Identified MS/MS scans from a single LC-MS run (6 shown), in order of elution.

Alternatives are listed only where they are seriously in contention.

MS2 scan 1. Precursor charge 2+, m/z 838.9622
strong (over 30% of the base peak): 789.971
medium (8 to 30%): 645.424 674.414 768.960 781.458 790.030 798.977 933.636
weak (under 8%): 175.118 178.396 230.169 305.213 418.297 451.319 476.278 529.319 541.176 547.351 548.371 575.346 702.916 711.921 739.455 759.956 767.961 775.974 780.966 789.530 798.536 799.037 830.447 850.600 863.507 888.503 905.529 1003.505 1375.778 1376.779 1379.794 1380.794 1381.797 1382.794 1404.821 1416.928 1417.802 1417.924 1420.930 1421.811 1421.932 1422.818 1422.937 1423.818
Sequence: [TMTpro]-GNVVPS[Phospho]PLPTRR 99%
Assignments:
ion	m/z
p-H3PO4++	789.971
b4	674.414
y8-H3PO4	905.529
b3	575.346
y6	739.455
y1	175.118
y8	1003.505
b11-H3PO4	1404.821
b11-H3PO4++	702.916
b2	476.278
p-NH3++	830.447
a3	547.351
intact tag	305.213
y4	529.319

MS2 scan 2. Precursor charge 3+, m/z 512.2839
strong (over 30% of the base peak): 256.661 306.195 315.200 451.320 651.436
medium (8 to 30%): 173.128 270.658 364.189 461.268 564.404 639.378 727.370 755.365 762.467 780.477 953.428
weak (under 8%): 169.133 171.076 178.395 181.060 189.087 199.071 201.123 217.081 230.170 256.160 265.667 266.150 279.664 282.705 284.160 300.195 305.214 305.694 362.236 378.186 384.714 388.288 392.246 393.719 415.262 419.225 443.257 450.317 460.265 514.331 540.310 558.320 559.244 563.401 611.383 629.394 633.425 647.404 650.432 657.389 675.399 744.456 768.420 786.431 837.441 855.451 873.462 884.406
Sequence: [TMTpro]-SS[Phospho]PVESLK[TMTpro] 98%
Assignments:
ion	m/z
y1	451.320
y3	651.436
b2-H3PO4	461.268
y4	780.477
y2	564.404
b4	755.365
y4-H2O	762.467
internal SL-CO	173.128
a4	727.370
b6-H2O	953.428
b4-H3PO4	657.389
intact tag	305.214
b3-H3PO4	558.320
y2++	282.705
internal ES-H2O	199.071
b2	559.244
b5	884.406
internal SL	201.123
b1	392.246
internal ES	217.081
b5-H3PO4	786.431
y3-H2O	633.425
internal ES-CO	189.087
b6-H3PO4	873.462

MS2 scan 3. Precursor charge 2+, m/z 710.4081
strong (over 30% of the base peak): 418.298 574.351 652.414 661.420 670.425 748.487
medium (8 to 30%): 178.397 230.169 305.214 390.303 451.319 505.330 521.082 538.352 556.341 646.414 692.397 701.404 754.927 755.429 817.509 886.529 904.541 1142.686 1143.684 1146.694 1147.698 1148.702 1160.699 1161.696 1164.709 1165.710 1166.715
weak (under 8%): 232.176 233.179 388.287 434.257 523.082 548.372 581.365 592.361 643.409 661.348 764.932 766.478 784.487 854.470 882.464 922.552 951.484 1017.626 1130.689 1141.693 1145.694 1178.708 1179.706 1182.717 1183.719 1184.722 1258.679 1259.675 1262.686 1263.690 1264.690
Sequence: [TMTpro]-LSS[Phospho]PISK[TMTpro] 95%; or [TMTpro]-LSS[Phospho]PLSK[TMTpro] 5%
The sequence fits with Ile and with Leu.
Assignments, taking the likeliest candidate:
ion	m/z
p-H3PO4++	661.420
y4	748.487
b3-H3PO4	574.351
b1	418.298
y2	538.352
y1	451.319
intact tag	305.214
y6-H3PO4	904.541
a1	390.303
b2	505.330
y5-H3PO4	817.509
p-H2O++	701.404
b5	882.464
b6-H2O	951.484
b5-H3PO4	784.487
a5	854.470

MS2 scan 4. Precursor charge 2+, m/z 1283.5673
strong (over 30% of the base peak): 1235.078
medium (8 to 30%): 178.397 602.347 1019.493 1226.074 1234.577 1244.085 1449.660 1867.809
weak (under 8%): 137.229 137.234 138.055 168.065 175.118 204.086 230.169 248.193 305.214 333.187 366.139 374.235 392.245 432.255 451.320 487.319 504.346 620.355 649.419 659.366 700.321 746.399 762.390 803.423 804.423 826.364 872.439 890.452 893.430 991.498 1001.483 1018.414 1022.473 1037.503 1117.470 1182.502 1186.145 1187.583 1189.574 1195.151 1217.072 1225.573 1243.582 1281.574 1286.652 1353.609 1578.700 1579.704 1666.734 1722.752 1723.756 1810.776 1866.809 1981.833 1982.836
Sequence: [TMTpro]-S[Phospho]LDGSGSEPAVC[Carbamidomethyl]EMC[Carbamidomethyl]GIVGTR 99%
Assignments:
ion	m/z
y13	1449.660
p-H3PO4++	1234.577
b3-H3PO4	602.347
y18 iso1	1867.809
b8-H3PO4	1019.493
y10	1182.502
y18	1866.809
y8	893.430
y1	175.118
b2-H3PO4	487.319
y16 iso1	1723.756
y3	333.187
y4	432.255
b5-H3PO4	746.399
intact tag	305.214
y11	1281.574
b3	700.321
y7	762.390
y14 iso1	1579.704
b7-H3PO4	890.452
b11-H3PO4	1286.652
b8	1117.470
y16	1722.752
b10-H3PO4	1187.583
y14	1578.700
y9	1022.473
b4-H3PO4	659.366
b6-H3PO4	803.423
b5-H2O	826.364
y19	1981.833

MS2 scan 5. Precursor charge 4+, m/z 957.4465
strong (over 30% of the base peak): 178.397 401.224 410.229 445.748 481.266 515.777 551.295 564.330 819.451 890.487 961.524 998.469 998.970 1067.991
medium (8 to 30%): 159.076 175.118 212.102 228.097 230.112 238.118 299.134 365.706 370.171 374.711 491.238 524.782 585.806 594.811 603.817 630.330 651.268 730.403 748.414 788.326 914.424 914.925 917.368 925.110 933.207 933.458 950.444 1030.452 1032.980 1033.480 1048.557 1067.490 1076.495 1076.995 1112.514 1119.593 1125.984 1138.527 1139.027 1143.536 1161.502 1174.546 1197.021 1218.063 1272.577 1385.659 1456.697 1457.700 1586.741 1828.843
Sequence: [TMTpro]-STAPSAAASASASAAASS[Phospho]PAGGGAEALELLEHC[Carbamidomethyl]GVC[Carbamidomethyl]R 90%
Assignments:
ion	m/z
y19++ iso1	998.970
b3	564.330
y19++	998.469
b8	961.524
b7	890.487
b6	819.451
y21-H3PO4++ iso1	1076.995
y20-H3PO4++ iso1	1033.480
y6	788.326
y7	917.368
y9	1143.536
y10	1272.577
y17++ iso1	914.925
y8	1030.452
y11	1385.659
y17++	914.424
y20-H3PO4++	1032.980
y21-H3PO4++	1076.495
y5	651.268
y12 iso1	1457.700
b5	748.414
y12	1456.697
internal SAA-H2O	212.102
b5-H2O	730.403
b9	1048.557
b10	1119.593
y4	491.238
internal SAA	230.112
y1	175.118

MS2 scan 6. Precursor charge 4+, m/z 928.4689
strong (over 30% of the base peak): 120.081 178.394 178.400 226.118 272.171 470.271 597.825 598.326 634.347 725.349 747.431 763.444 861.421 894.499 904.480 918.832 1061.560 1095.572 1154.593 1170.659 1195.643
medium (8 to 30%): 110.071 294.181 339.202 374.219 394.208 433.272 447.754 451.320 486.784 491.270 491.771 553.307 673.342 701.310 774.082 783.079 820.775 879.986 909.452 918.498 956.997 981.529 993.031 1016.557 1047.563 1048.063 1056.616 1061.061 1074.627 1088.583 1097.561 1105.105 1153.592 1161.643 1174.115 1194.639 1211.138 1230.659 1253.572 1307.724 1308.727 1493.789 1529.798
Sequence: [TMTpro]-QGSGLFSNVLISGHGPGAHPQLPLT[Phospho]PLT[Phospho]PTPR 85%
Assignments:
ion	m/z
y4	470.271
b5	747.431
y7-H3PO4	763.444
y10-H3PO4	1154.593
immonium F	120.081
b8	1095.572
b4	634.347
y2	272.171
y7	861.421
b6	894.499
b9 iso1	1195.643
internal PQ	226.118
b9	1194.639
y5-H3PO4	553.307
b10 iso1	1308.727
b7	981.529
internal PQL	339.202
immonium H	110.071
b19++	1061.061
y22-H3PO4++	1153.592
b10	1307.724
b1	433.272

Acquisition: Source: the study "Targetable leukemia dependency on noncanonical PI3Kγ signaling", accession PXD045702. The analysed material came from Homo sapiens. Urea lysis, reduction/alkylation, LysC/trypsin digestion, TMTpro-18plex labelling, Fe-NTA phosphopeptide enrichment (mini-phos), StageTip desalting; nanoLC on Accucore C18 column, Orbitrap Fusion Lumos with FAIMSpro, high-resolution MS2. Conditions of this sample: extract: phosphopeptide enrichment (Fe-NTA). Digestion was done with trypsin. Instrument = Orbitrap Fusion Lumos; fragmentation = HCD.